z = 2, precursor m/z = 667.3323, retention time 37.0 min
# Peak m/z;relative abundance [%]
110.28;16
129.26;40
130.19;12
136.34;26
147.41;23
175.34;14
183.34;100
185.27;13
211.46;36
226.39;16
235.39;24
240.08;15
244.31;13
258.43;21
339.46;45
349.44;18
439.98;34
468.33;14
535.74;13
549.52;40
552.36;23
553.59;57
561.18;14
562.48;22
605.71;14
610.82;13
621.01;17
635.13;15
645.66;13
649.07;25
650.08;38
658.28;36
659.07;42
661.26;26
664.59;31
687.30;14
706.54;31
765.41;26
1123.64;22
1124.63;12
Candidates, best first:
* PIQETTDSISSR	very high
Modifications: none
Matched intensity: 47%
Cleavages seen: 7 of 11
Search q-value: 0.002
Residues the ladder does not order: P1-I2, S8-I9
Interpreted peaks: [(175.34, "y1"), (183.34, "a2"), (211.46, "b2"), (244.31, "y2-H2O"), (339.46, "b3"), (349.44, "y3"), (468.33, "b4"), (549.52, "y5"), (552.36, "b5-NH3"), (553.59, "y10-H2O^2+"), (562.48, "y10^2+"), (658.28, "precursor-H2O^2+"), (664.59, "y6"), (1123.64, "y10"), (1124.63, "y10 iso1")]

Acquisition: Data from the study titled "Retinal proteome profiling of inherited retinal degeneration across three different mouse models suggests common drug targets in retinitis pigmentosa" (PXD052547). Sample: Mus musculus. Sample details: material: retina; genotype: RhoP23H/WT heterozygous; health: retinitis pigmentosa model (autosomal dominant). The digesting enzyme was trypsin. Fragment spectra were generated by HCD and measured on Orbitrap Fusion Lumos. Fragment m/z values are accurate only to about 0.5.